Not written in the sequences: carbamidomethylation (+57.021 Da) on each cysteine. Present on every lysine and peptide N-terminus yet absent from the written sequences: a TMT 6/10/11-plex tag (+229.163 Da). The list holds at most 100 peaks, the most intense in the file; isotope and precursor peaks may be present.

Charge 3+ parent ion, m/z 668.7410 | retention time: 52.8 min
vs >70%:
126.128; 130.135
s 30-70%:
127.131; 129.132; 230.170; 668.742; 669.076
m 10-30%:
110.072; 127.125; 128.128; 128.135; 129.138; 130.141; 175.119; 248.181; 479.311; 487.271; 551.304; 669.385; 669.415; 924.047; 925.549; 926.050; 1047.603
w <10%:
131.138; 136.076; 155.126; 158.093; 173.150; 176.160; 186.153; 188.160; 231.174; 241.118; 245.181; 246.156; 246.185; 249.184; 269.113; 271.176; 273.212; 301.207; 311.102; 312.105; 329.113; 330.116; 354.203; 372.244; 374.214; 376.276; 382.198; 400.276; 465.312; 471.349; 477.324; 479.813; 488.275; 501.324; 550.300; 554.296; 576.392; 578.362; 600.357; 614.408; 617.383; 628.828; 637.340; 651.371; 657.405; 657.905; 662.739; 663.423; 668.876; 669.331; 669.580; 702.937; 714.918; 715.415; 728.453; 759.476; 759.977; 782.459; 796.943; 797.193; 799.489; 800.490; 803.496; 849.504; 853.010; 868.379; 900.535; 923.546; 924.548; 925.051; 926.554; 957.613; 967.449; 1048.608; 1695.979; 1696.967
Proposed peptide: AADLKPTWSVTK (confidence 99%)
Elemental formula: C84[13C]12H157N18[15N]3O24; Theoretical neutral mass: 2003.2024 Da; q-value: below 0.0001; From protein: Inner membrane protein-like (Synpcc7942_1617, Q31MS2); Neutral mass: 2003.201 Da; Stretches of unproven order: P6-T7
Fragment annotation:
* 126.128 = tag reporter
* 127.125 = tag reporter
* 127.131 = tag reporter
* 128.128 = tag reporter
* 128.135 = tag reporter
* 129.132 = tag reporter
* 129.138 = tag reporter
* 130.135 = tag reporter
* 130.141 = tag reporter
* 131.138 = tag reporter
* 230.170 = cleaved tag
* 231.174 = cleaved tag iso1
* 273.212 = a1
* 301.207 = b1
* 372.244 = b2
* 376.276 = y1
* 477.324 = y2
* 479.311 = b5++
* 479.813 = b5++ iso1
* 487.271 = b3
* 488.275 = b3 iso1
* 576.392 = y3
* 578.362 = b7++
* 600.357 = b4
* 662.739 = precursor-H2O+++
* 663.423 = y4
* 668.742 = precursor+++
* 669.076 = precursor+++ iso1
* 669.415 = precursor+++ iso2
* 702.937 = y8++
* 714.918 = b9++
* 715.415 = b9++ iso1
* 759.476 = y9++
* 759.977 = y9++ iso1
* 849.504 = y5
* 957.613 = b5
* 1047.603 = y7
* 1048.608 = y7 iso1

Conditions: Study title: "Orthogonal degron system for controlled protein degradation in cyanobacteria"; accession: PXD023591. The sample analysed here came from Synechococcus elongatus PCC 7942 = FACHB-805. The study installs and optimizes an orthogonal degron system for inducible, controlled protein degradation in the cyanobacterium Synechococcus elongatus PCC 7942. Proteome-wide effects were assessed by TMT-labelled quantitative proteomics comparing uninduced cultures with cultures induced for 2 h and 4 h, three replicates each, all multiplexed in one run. Recorded for this sample: strain: PCC 7942; method: TMT labelling, nanoLC-MS/MS Q Exactive HF-X, HCD DDA; mixed conditions: uninduced, 2 h induced, 4 h induced degron system (3 replicates each). The proteins underwent trypsin digestion.